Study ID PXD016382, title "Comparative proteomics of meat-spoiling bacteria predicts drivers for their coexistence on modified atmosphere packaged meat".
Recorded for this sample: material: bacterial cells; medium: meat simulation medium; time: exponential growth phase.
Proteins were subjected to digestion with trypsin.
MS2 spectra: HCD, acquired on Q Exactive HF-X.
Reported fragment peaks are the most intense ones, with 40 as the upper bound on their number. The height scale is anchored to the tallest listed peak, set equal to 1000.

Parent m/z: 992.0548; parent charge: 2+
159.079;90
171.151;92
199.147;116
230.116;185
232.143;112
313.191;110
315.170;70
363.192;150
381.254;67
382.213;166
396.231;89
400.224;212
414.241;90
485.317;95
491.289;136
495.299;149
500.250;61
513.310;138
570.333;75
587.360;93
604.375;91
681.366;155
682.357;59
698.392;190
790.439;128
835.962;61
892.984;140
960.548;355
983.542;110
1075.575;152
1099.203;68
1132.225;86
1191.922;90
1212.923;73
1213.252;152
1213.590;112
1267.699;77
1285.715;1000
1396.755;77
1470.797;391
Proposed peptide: VVNSLGQPIDGLGEIKTDK
Est. probability: 0.99
Modifications: none; Chemical formula: C86H147N23O30; Calculated mass: 1982.0684 Da; Error: +13.4 ppm; Bond coverage: 12 of 18; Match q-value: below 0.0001; Precursor neutral mass: 1982.095 Da
Fragment annotation:
* 363.192 = y3
* 491.289 = y4
* 604.375 = y5
* 790.439 = y7
* 960.548 = y9
* 1075.575 = y10
* 1285.715 = y12
* 1470.797 = y14
* 835.962 = y16++
* 892.984 = y17++
* 199.147 = b2
* 313.191 = b3
* 400.224 = b4
* 513.310 = b5
* 570.333 = b6
* 698.392 = b7
* 1267.699 = y12-H2O
* 1396.755 = y13-NH3
* 382.213 = b4-H2O
* 495.299 = b5-H2O
* 681.366 = b7-NH3
* 171.151 = a2
* 485.317 = a5
* 983.542 = p-NH3++
* 315.170 = internal NSL
* 396.231 = internal LGQP
* 414.241 = internal VNSL